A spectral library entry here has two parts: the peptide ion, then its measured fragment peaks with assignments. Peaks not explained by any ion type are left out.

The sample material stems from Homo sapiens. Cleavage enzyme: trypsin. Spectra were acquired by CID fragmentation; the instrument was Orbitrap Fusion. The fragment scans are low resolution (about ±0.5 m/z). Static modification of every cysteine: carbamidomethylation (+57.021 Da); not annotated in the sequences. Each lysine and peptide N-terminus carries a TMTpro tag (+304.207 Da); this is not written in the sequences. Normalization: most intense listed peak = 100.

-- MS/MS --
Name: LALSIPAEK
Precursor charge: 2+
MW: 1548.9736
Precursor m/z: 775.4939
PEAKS
    390.32 / 6 (a1)
    418.31 / 26 (b1)
    451.26 / 38 (y1)
    452.17 / 7 (y1 iso1)
    489.34 / 13 (b2)
    602.42 / 24 (b3)
    671.47 / 15 (b4-18)
    689.39 / 20 (b4)
    730.56 / 6 (y4-18)
    748.43 / 100 (y4)
    749.44 / 33 (y4 iso1)
    766.64 / 26 (precursor-18(2+))
    784.51 / 29 (b5-18)
    785.64 / 15 (b5-18 iso1)
    802.53 / 33 (b5)
    803.52 / 8 (b5 iso1)
    930.54 / 6 (y6-18)
    948.63 / 21 (y6)
    949.53 / 7 (y6 iso1)
    1061.68 / 9 (y7)
    1099.65 / 8 (b8)
    1132.65 / 28 (y8)
    1133.74 / 12 (y8 iso1)
Assignment confidence: near certain

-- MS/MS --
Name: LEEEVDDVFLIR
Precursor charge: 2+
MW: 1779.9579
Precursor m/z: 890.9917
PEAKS
    418.35 / 22 (b1)
    547.31 / 25 (b2)
    548.43 / 15 (y4)
    647.46 / 98 (y5)
    676.38 / 20 (b3)
    762.49 / 66 (y6)
    763.52 / 19 (y6 iso1)
    777.40 / 11 (a4)
    805.44 / 36 (b4)
    877.55 / 34 (y7)
    881.99 / 47 (precursor-18(2+))
    904.48 / 20 (b5)
    976.58 / 21 (y8)
    977.50 / 9 (y8 iso1)
    1019.56 / 68 (b6)
    1020.60 / 13 (b6 iso1)
    1105.61 / 22 (y9)
    1134.57 / 100 (b7)
    1135.65 / 25 (b7 iso1)
    1233.73 / 22 (b8)
    1234.71 / 28 (y10)
    1235.74 / 14 (y10 iso1)
    1363.70 / 39 (y11)
    1364.68 / 14 (y11 iso1)
    1380.81 / 12 (b9)
    1493.80 / 11 (b10)
    1606.97 / 12 (b11)
    1607.86 / 9 (b11 iso1)
Assignment confidence: near certain